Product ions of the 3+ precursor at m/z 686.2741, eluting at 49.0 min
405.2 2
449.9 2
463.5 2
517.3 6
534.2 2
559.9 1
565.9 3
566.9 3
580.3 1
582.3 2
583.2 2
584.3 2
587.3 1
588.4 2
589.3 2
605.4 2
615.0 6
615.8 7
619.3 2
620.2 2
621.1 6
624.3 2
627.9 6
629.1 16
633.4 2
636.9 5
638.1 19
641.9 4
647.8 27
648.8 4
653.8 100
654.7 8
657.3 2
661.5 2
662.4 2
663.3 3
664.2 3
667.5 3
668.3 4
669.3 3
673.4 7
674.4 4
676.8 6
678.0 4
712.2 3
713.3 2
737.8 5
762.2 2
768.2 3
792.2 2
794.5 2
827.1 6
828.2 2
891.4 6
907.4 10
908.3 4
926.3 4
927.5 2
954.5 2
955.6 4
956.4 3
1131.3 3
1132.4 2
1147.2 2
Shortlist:
#1 DKPEIEDVGS[+79.9663]DEEEEEK - 99%
Molecular formula: C80H126N19O42P
Mass error: -2.0 ppm
Share of listed intensity explained: 51%
Bonds covered: 11 of 16
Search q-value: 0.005
Taxon: Mus musculus
Stretches of unproven order: K2-E4, G9-D11, E16-K17
Ion assignments: 405.2 y3, 534.2 y4, 584.3 b11-H3PO4²⁺, 615.8 y10²⁺, 647.8 y16³⁺, 653.8 prec-H3PO4³⁺, 663.3 y5, 673.4 y11²⁺, 712.2 b6, 737.8 y12²⁺, 792.2 y6, 794.5 y13²⁺, 891.4 b15²⁺, 907.4 y7 or y15²⁺, 926.3 b8, 927.5 b8 isotope, 1131.3 y9

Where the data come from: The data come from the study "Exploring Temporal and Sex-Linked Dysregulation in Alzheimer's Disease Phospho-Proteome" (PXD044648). The sample was prepared from Mus musculus. Experimental condition: material: hippocampus; time: 9 months of age; extract: TiO2-enriched phosphopeptides. Protein digestion was performed with trypsin. MS/MS on LTQ Orbitrap Elite, fragmentation by CID. Fragments were measured at unit resolution, so match them within 0.5 m/z.